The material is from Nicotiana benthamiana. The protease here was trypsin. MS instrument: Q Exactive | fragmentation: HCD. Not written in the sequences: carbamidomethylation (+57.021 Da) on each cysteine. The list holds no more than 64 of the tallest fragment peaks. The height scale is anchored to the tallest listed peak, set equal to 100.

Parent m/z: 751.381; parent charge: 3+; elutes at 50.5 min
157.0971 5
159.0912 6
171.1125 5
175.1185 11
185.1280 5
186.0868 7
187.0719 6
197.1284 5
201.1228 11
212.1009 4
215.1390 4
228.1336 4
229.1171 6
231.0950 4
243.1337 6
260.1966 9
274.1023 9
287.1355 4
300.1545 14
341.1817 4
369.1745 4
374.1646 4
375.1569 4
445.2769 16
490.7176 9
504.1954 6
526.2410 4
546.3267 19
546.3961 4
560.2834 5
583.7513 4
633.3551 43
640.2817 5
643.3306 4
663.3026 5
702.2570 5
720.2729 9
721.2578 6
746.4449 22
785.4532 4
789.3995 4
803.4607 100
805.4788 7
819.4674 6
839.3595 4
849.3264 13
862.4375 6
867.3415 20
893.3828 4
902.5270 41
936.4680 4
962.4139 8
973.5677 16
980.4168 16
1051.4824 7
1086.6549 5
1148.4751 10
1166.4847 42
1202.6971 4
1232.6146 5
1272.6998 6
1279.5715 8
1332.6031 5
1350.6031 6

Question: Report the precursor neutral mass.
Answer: First m/z − 1.00728, then × 3: 2251.121 Da.

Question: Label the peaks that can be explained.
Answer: y8 803.4607; y6 633.3551; b11 1166.4847; y9 902.5270; y7 746.4449; b8 867.3415; y5 546.3267; y4 445.2769; b9 980.4168; y10 973.5677; int IAD 300.1545; b8-H2O 849.3264; int LS 201.1228; b11-H2O 1148.4751; y2 260.1966; b3 274.1023; b7 720.2729; b9-H2O 962.4139; b12 1279.5715; int GQ 186.0868; int DL 229.1171; b13 1350.6031; int GE 187.0719; b5 504.1954; y13 1272.6998; b7-H2O 702.2570; int AV 171.1125; int VG 157.0971; int IA 185.1280; y11 1086.6549; b13-H2O 1332.6031; b4 375.1569; int TGQ 287.1355; int AVG 228.1336; y8-H2O 785.4532; int STGQ 374.1646

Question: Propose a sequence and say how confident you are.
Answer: SGETEDTFIADLAVGLSTGQIK [0.99]

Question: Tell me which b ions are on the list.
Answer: b3, b4, b5, b7, b8, b9, b11, b12 and b13.

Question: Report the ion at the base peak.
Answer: The ion at m/z 803.4607 is y8, corresponding to the last 8 residues (GLSTGQIK), charge 1+.

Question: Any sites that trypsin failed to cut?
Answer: No.

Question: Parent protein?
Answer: phosphopyruvate hydratase (LOC104215959, A0A1U7VQN7, Nicotiana sylvestris), residues 382 to 403; the same sequence is also encoded elsewhere (other genes: 3).